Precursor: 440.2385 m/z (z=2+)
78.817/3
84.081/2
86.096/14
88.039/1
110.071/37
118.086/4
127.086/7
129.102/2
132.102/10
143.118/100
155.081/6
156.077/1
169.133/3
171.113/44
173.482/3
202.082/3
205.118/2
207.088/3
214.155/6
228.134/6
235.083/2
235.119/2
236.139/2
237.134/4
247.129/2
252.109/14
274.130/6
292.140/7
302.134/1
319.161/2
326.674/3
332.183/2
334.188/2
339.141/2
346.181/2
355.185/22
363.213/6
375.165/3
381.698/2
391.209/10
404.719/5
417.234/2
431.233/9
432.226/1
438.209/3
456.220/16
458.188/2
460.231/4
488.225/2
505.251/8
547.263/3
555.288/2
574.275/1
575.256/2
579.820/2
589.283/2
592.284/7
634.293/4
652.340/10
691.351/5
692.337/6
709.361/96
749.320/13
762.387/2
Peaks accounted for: 118.09 is y1 | 205.12 is y2 | 319.16 is y3 | 456.22 is y4 | 555.29 is y5 | 652.34 is y6 | 326.67 is y6++ | 709.36 is y7 | 355.19 is y7++ | 404.72 is y8++ | 171.11 is b2 | 228.13 is b3 | 762.39 is b8 | 381.70 is b8++ | 302.13 is y3-NH3 | 438.21 is y4-H2O | 691.35 is y7-H2O | 692.34 is y7-NH3 | 346.18 is y7-H2O++ | 143.12 is a2 | 431.23 is p-H2O++ | 127.09 is int(GP-CO) | 155.08 is int(GP) | 202.08 is int(NS) | 237.13 is int(VH) | 252.11 is int(HN) | 334.19 is int(PVH) | 339.14 is int(HNS) | 391.21 is int(GPVH) | 110.07 is imm H
Ranked matches:
1. AVGPVHNSV (confident, 99%)
Elemental formula: C38H62N12O12
Intensity explained: 76%
Bond coverage: 8 of 8
Protein match: Dual E2 ubiquitin-conjugating enzyme/E3 ubiquitin-protein ligase BIRC6 (BIRC6, Q9NR09)
Position in protein: 1668-1676
Organism: Homo sapiens

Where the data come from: The sample under study is from Homo sapiens. Sample details: run type: fraction series; strain: SK-N-MC expressing HLA-A*02:01; material: cells; health: Ewing sarcoma; treatment: interferon gamma; dose: 100 IU/mL; time: 24 h; extract: HLA class I peptides (bb7.2 immunoprecipitation); fraction: 10. No protease was added before measurement. The spectra come from Orbitrap Fusion, and fragmentation was by HCD.